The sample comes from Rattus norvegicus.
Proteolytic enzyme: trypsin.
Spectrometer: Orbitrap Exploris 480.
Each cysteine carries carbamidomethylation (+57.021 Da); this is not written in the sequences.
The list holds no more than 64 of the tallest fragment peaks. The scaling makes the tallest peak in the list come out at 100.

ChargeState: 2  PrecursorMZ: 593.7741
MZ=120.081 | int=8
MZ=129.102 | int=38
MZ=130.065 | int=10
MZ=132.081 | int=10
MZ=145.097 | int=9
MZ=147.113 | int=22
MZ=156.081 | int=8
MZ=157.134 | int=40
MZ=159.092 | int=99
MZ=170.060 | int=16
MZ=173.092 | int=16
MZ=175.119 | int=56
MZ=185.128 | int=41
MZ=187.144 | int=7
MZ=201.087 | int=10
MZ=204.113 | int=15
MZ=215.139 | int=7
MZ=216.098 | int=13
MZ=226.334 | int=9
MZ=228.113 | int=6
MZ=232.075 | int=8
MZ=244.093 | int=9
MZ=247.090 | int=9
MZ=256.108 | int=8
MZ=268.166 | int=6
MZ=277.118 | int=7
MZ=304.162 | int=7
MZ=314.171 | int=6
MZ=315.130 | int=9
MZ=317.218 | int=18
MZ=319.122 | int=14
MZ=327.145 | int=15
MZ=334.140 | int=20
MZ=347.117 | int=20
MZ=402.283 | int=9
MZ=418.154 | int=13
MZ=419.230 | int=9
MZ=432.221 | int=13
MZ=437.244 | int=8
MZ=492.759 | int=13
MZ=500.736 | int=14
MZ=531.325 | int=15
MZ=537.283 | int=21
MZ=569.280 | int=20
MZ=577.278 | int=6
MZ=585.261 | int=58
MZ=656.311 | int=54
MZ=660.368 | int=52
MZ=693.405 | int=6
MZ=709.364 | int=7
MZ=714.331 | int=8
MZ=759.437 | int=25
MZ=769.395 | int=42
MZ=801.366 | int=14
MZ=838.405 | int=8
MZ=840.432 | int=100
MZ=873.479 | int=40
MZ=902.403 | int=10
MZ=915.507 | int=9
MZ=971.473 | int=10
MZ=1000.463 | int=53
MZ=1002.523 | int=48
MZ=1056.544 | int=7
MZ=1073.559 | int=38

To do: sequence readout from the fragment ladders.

From precursor m/z 593.7741 and charge 2+, the neutral mass comes to 1185.534 Da.

y series read C-terminus first; origin at water plus a proton (19.018):
y1 175.119: +156.101 = R
y2 304.162: +129.043 = E
y3 432.221: +128.059 = Q
y4 569.280: +137.059 = H
y5 656.311: +87.031 = S
y6 769.395: +113.084 = L/I
y7 840.432: +71.037 = A
y8 1000.463: +160.031 = C(+57.02)
Final y -> MH+: 186.08 = W

b-ion ladder, read starting at the N-terminus, from a single proton (1.007):
b2 347.117: +346.110 = a gap, perhaps C(+57.02) + W
b3 418.154: +71.037 = A

The matched sequence, WCALSHQER, has a theoretical mass of 1185.535 Da. The masses do not tell L from I, so that choice is not read from the ladders.

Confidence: confident, 99%
Identified fragments: imm. W = 159.092, y1 = 175.119, internal CA = 232.075, y2 = 304.162, a2 = 319.122, b2 = 347.117, b3 = 418.154, y3 = 432.221, y8²⁺ = 500.736, y4 = 569.280, precursor-NH3²⁺ = 585.261, y5 = 656.311, y6 = 769.395, y7 = 840.432, y8 = 1000.463
Likely co-fragmented peptide: IAENVEEVKR/2 at m/z 593.82, with b2 = 185.128, b3 = 314.171, y3 = 402.283, y4 = 531.325, y5 = 660.368, y6 = 759.437, y7 = 873.479, y8 = 1002.523, y9 = 1073.559